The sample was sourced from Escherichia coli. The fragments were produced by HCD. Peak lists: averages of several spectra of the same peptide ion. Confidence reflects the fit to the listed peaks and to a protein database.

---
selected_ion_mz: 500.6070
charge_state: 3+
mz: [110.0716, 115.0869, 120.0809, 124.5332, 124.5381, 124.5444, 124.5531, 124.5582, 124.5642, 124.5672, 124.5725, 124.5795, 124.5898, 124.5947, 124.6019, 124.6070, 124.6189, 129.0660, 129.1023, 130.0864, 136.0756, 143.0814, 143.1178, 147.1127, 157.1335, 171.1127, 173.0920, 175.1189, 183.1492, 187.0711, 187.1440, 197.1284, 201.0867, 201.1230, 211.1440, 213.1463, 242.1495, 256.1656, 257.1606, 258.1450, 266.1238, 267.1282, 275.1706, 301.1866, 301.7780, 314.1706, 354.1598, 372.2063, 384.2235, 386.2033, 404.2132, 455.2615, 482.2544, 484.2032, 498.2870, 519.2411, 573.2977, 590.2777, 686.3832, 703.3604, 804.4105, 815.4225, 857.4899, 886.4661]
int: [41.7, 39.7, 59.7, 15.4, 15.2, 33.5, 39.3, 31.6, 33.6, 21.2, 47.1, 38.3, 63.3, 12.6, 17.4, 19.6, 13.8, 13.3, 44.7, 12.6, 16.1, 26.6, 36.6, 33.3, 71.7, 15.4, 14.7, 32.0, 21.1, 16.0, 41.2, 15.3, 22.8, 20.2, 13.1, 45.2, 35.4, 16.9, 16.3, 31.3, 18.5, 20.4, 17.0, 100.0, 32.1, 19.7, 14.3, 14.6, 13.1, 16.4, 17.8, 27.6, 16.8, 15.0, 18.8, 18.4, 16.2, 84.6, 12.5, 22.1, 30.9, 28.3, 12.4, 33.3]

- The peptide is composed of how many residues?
  The peptide is 14 residues long.

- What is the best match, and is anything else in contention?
  - AALQALQTIADEQK (99%)

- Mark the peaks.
  115.09 is a2 | 129.10 is y1-H2O | 130.09 is y1-NH3 | 143.08 is b2 | 147.11 is y1 | 256.17 is b3 | 257.16 is y2-H2O | 258.15 is y2-NH3 | 275.17 is y2 | 384.22 is b4 | 386.20 is y3-H2O | 404.21 is y3 | 455.26 is b5 | 519.24 is y4 | 590.28 is y5 | 703.36 is y6 | 804.41 is y7

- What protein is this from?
  Excinuclease cho (cho, P76213), residues 151 to 164.

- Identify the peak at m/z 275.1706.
  Identity of m/z 275.1706: y2 - the last 2 residues (QK), charge 1+.

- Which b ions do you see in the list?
  b2, b3, b4 and b5.

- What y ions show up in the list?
  y1, y2, y3, y4, y5, y6 and y7.